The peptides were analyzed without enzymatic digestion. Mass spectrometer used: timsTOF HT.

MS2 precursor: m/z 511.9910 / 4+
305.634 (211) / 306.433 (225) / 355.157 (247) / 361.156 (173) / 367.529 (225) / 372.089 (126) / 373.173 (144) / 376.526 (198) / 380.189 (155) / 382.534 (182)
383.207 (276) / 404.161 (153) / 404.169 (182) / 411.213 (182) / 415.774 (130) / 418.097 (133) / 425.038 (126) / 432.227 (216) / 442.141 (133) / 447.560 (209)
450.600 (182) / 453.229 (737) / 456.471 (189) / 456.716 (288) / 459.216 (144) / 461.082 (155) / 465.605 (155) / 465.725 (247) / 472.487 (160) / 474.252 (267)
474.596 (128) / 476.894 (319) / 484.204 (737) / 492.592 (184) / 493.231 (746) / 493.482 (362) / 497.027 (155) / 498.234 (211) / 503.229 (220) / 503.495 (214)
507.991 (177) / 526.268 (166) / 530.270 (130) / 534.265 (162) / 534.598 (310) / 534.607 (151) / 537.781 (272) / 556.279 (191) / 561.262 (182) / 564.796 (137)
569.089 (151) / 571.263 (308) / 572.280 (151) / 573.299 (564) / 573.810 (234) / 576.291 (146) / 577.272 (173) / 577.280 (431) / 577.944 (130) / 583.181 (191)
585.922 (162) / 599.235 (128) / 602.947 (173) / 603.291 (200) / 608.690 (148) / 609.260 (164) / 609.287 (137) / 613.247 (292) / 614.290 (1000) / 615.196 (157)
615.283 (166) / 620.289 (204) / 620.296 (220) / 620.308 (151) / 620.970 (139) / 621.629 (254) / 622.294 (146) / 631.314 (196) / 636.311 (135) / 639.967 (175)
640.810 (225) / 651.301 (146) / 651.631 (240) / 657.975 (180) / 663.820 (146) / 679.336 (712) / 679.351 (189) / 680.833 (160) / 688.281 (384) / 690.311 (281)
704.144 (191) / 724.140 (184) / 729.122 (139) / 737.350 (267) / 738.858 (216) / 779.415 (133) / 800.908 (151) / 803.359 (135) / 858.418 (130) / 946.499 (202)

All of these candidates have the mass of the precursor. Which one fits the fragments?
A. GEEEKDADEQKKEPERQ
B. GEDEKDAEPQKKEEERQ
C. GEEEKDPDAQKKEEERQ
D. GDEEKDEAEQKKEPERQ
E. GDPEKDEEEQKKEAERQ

Answer: C

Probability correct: 99%
Peak assignments: 373.173 int. EKD; 382.534 y9^3; 432.227 y3; 453.229 y11^3; 534.265 y13^3; 534.598 y13^3 M+1; 537.781 y8^2; 561.262 y4; 564.796 y9-17^2; 573.299 y9^2; 577.280 y14^3; 614.290 b11^2; 620.296 y15^3; 622.294 y10-17^2; 679.336 y11^2; 688.281 b6; 690.311 y5; 800.908 y13^2; 946.499 y7